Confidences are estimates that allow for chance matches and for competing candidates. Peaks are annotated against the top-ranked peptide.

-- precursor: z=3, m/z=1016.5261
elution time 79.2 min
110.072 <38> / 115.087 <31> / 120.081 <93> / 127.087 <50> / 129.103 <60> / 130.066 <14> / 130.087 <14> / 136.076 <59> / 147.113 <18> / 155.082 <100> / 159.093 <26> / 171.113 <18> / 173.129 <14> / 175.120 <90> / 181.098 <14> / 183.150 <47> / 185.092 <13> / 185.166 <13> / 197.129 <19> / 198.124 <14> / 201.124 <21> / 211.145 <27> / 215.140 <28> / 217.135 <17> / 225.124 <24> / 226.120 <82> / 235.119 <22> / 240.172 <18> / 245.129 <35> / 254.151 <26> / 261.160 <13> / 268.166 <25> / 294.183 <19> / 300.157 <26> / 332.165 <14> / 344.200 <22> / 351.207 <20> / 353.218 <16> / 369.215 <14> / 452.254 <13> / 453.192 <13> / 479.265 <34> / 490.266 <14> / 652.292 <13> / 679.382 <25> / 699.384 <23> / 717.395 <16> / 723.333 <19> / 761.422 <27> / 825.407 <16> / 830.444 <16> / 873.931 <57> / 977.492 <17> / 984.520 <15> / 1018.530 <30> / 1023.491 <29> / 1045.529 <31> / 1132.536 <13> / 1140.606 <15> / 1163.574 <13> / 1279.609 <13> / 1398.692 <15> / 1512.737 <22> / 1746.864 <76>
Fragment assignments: 175.120: y1 | 490.266: y4 | 717.395: y6 | 1140.606: y9 | 1398.692: y11 | 1512.737: y12 | 825.407: y13^2 | 1746.864: y14 | 873.931: y14^2 | 1045.529: y17^2 | 155.082: b2 | 268.166: b3 | 369.215: b4 | 699.384: y6-18 | 351.207: b4-18 | 452.254: b5-18 | 127.087: a2 | 240.172: a3 | 183.150: int PI-28 | 197.129: int VP | 211.145: int PI | 215.140: int IT | 217.135: int PF-28 | 235.119: int PH | 245.129: int PF | 261.160: int FI | 344.200: int PFV | 110.072: imm(H) | 120.081: imm(F) | 136.076: imm(Y)
Candidate peptides:
1) GPITTFIVEPFVPHNEEFYLNIVSER	fairly confident, 90%
Modifications: none
Molecular formula: C143H211N33O41
Theoretical neutral mass: 3046.5440 Da
Precursor mass error: +4.1 ppm
Matched intensity: 58%
Order taken from the database: G1-P2, T5-E9, P10-V12, F18-L20, N21-I22, V23-E25

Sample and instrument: Proteins were subjected to digestion with trypsin. Acquired with HCD fragmentation.